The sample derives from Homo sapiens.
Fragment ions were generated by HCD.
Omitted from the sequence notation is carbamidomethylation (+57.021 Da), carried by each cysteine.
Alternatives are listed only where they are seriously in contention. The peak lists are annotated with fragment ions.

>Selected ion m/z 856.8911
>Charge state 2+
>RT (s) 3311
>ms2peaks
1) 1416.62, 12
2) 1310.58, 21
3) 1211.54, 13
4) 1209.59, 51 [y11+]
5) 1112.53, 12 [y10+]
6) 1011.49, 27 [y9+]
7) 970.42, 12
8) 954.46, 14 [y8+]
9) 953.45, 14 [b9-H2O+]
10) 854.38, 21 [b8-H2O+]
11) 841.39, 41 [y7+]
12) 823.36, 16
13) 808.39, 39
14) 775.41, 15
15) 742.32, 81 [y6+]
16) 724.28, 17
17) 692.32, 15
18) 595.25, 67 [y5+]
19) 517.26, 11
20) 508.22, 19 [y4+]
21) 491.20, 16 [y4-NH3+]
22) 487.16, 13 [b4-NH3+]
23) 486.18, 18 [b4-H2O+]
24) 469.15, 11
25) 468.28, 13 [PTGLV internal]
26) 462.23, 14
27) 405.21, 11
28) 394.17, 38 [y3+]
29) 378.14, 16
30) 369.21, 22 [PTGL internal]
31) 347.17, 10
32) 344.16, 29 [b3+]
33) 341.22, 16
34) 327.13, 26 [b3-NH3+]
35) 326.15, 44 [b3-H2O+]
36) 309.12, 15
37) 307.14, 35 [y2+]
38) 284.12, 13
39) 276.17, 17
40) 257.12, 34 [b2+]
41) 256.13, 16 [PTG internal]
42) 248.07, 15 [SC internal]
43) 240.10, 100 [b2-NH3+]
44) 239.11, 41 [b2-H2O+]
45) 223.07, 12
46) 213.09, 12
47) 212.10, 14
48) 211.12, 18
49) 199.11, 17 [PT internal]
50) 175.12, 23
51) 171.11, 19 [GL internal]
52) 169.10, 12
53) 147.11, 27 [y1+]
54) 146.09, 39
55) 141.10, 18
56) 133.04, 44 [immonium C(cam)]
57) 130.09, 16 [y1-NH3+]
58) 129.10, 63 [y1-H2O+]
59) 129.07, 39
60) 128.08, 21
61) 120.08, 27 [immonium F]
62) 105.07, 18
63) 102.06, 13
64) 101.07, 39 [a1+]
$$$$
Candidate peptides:
  QQSCPTGLVFSNSCK (confident)
Molecular formula: C70H113N21O25S2 | Monoisotopic mass: 1711.7658 Da | Matched intensity: 67% | Bonds covered: 13 of 14 | Protein match: Chitotriosidase-1 (CHIT1, Q13231) | Protein positions: 447-461 | Taxon: Homo sapiens | Observed mass: 1711.768 Da | Order not fixed by the main ion series: none
Looks chimeric with: SSETPDQFMTADETR, 2+, precursor 857.86. Ions: 175.12 y1+, 276.17 y2+, 405.21 y3+, 692.32 y6+, 823.36 y7+, 1310.58 y11+